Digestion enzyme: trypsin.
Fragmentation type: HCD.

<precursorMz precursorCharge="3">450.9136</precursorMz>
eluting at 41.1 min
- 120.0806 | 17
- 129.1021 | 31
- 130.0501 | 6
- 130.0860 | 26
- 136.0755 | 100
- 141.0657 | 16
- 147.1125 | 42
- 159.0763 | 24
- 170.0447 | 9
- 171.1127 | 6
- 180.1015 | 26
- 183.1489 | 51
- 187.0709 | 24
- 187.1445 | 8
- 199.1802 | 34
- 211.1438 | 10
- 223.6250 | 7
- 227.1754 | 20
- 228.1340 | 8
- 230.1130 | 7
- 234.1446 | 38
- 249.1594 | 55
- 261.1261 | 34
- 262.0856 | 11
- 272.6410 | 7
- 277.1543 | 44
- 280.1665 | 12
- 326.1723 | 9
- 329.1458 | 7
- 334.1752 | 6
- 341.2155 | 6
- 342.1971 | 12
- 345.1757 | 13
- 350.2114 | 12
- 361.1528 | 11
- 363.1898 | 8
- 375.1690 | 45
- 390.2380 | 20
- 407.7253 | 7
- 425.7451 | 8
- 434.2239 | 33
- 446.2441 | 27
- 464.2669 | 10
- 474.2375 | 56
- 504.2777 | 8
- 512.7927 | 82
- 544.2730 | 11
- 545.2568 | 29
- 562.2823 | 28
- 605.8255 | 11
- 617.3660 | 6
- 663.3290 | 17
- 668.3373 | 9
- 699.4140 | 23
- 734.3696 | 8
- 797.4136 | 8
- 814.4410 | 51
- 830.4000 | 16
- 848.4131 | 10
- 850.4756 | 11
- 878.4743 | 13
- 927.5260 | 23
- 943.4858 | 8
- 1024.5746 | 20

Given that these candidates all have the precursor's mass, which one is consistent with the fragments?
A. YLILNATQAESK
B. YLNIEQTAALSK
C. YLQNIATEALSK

Option: A; peptide: YLILNATQAESK. Count of matched b and y ions: 11 for A, 4 for B and 3 for C.

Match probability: 0.99
Labelled peaks: y1-H2O (129.1021), y1-NH3 (130.0860), imm Y (136.0755), y1 (147.1125), y2 (234.1446), a2 (249.1594), y5-H2O^2 (272.6410), b2 (277.1543), QAE internal (329.1458), ILN internal (341.2155), y3-H2O (345.1757), y3 (363.1898), b3 (390.2380), y4 (434.2239), y5-H2O (544.2730), y5-NH3 (545.2568), y5 (562.2823), b5 (617.3660), y6 (663.3290), y7 (734.3696), y8-H2O (830.4000), y8 (848.4131), y9-H2O (943.4858)